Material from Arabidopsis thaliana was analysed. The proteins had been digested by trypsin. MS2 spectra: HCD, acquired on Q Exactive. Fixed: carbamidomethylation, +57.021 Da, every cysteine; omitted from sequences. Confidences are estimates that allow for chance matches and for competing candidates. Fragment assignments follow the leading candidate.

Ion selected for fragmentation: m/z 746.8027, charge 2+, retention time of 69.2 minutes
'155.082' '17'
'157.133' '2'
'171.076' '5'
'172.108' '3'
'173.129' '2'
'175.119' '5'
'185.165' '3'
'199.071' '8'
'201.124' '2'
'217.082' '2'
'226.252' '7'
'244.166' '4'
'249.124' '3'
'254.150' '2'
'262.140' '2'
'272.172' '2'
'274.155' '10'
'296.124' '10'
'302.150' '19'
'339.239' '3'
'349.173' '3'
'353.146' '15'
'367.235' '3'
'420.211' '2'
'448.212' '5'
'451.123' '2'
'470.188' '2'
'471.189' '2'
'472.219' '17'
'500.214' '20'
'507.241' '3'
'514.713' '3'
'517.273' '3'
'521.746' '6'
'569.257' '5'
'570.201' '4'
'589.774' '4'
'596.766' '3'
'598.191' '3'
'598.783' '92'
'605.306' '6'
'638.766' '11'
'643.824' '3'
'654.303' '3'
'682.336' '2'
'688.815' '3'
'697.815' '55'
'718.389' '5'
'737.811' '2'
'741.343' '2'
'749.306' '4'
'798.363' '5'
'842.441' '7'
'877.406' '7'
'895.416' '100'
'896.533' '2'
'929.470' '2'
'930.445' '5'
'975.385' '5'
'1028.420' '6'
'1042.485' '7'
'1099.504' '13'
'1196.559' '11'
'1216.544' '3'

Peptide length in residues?
A total of 14 residues.

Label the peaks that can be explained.
| m/z | ion |
|---|---|
| 155.082 | internal-PG |
| 199.071 | b2-98 |
| 262.140 | y2 |
| 296.124 | b3-98 |
| 302.150 | internal-PGF |
| 349.173 | y3 |
| 353.146 | b4-98 |
| 420.211 | y4 |
| 448.212 | y9(2+) |
| 451.123 | b4 |
| 500.214 | b5-98 |
| 507.241 | y5 |
| 521.746 | y10(2+) |
| 589.774 | y12-18(2+) |
| 598.191 | b5 |
| 598.783 | y12(2+) |
| 654.303 | y6 |
| 697.815 | parent-98(2+) |
| 741.343 | y7 |
| 798.363 | y8 |
| 877.406 | y9-18 |
| 895.416 | y9 |
| 1042.485 | y10 |
| 1099.504 | y11 |
| 1196.559 | y12 |

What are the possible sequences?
{"S(ph)EPGFPGSFSASDK": "near certain"}

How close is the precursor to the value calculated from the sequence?
Against the calculated m/z of 746.8032, the error is -0.7 ppm.